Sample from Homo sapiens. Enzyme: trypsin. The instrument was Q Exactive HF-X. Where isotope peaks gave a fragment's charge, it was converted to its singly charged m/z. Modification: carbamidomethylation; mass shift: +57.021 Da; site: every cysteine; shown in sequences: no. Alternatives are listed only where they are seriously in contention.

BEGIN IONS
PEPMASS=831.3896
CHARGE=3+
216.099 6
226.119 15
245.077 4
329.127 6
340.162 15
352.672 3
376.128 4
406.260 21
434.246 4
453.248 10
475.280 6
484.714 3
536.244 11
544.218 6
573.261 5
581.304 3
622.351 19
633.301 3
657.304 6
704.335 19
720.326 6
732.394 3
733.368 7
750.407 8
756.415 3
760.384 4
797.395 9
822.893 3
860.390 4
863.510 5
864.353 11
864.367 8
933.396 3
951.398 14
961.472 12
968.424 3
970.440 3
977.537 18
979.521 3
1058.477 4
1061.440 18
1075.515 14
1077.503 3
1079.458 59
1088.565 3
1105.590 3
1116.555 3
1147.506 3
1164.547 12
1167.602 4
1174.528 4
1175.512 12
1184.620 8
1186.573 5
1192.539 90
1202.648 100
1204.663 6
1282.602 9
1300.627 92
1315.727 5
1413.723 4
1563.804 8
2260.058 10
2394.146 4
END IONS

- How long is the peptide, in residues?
  21 residues long.

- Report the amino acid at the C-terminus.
  K, that is, lysine.

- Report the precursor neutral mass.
  2491.147 Da, calculated as (m/z − 1.00728) × 3.

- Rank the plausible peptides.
  K(+4)ENCPACSQLPQNIQFS(ph)PSAK(+4) [99%]

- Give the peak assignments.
  216.099 (int SQ); 226.119 (int PQ); 329.127 (int CPA); 340.162 (int PQN); 352.672 (b6(2+)); 376.128 (int CSQ); 406.260 (y4); 453.248 (int LPQN); 475.280 (y5-H3PO4); 536.244 (b4); 544.218 (int PACSQ); 573.261 (y5); 581.304 (int PQNIQ); 622.351 (y6-H3PO4); 633.301 (b5); 657.304 (int PACSQL); 704.335 (b6); 720.326 (y6); 750.407 (y7-H3PO4); 822.893 (b14(2+)); 864.367 (b7); 933.396 (b8-H2O); 951.398 (b8); 961.472 (y8); 977.537 (y9-H3PO4); 1061.440 (b9-H2O); 1075.515 (y9); 1079.458 (b9); 1105.590 (y10-H3PO4); 1164.547 (a10); 1174.528 (b10-H2O); 1175.512 (b10-NH3); 1192.539 (b10); 1202.648 (y11-H3PO4); 1300.627 (y11); 1315.727 (y12-H3PO4); 1413.723 (y12)